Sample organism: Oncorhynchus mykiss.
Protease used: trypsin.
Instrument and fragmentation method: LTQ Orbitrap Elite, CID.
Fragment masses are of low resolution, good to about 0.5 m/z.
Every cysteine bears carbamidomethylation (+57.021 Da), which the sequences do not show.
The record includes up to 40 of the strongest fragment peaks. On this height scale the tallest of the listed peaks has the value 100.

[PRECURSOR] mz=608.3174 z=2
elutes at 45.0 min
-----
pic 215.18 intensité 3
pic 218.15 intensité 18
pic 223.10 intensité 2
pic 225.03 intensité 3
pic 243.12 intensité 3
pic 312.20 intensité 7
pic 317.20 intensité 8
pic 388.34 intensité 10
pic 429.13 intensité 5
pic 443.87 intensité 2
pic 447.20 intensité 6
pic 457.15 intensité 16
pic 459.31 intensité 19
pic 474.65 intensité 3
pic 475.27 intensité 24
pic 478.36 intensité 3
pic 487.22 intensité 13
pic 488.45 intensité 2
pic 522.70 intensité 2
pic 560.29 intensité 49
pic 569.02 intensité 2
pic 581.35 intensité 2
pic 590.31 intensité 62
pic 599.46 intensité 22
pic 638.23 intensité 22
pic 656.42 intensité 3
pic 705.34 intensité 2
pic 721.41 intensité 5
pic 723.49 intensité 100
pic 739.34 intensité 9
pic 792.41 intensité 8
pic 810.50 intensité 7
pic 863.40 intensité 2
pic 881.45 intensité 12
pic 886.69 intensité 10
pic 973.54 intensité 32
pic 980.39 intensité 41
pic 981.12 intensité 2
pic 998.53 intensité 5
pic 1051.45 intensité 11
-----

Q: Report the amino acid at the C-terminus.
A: K = lysine.

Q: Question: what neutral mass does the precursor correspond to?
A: It is 1214.620 Da, since (m/z − 1.00728) × 2 gives that value.

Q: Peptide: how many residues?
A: Residue count: 11.

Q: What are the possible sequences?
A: ELSYYTAAVAK
Probability: 0.99

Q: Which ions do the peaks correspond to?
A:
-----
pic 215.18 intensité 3 a2
pic 218.15 intensité 18 y2
pic 223.10 intensité 2 unassigned
pic 225.03 intensité 3 b2-H2O
pic 243.12 intensité 3 b2
pic 312.20 intensité 7 b3-H2O
pic 317.20 intensité 8 y3
pic 388.34 intensité 10 y4
pic 429.13 intensité 5 unassigned
pic 443.87 intensité 2 y8^2
pic 447.20 intensité 6 unassigned
pic 457.15 intensité 16 unassigned
pic 459.31 intensité 19 y5
pic 474.65 intensité 3 unassigned
pic 475.27 intensité 24 b4-H2O
pic 478.36 intensité 3 y9-H2O^2
pic 487.22 intensité 13 y9^2
pic 488.45 intensité 2 unassigned
pic 522.70 intensité 2 unassigned
pic 560.29 intensité 49 y6
pic 569.02 intensité 2 unassigned
pic 581.35 intensité 2 unassigned
pic 590.31 intensité 62 unassigned
pic 599.46 intensité 22 precursor-H2O^2
pic 638.23 intensité 22 b5-H2O
pic 656.42 intensité 3 b5
pic 705.34 intensité 2 y7-H2O
pic 721.41 intensité 5 unassigned
pic 723.49 intensité 100 y7
pic 739.34 intensité 9 b6-H2O
pic 792.41 intensité 8 unassigned
pic 810.50 intensité 7 b7-H2O
pic 863.40 intensité 2 unassigned
pic 881.45 intensité 12 b8-H2O
pic 886.69 intensité 10 y8
pic 973.54 intensité 32 y9
pic 980.39 intensité 41 b9-H2O
pic 981.12 intensité 2 unassigned
pic 998.53 intensité 5 b9
pic 1051.45 intensité 11 b10-H2O
-----

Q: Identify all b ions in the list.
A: b2, b5 and b9.

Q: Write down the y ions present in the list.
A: y2, y3, y4, y5, y6, y7, y8 and y9.

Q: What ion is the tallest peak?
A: The ion observed at m/z 723.49 is y7. It represents the last 7 residues (YTAAVAK), charge 1+.

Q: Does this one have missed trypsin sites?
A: No, none.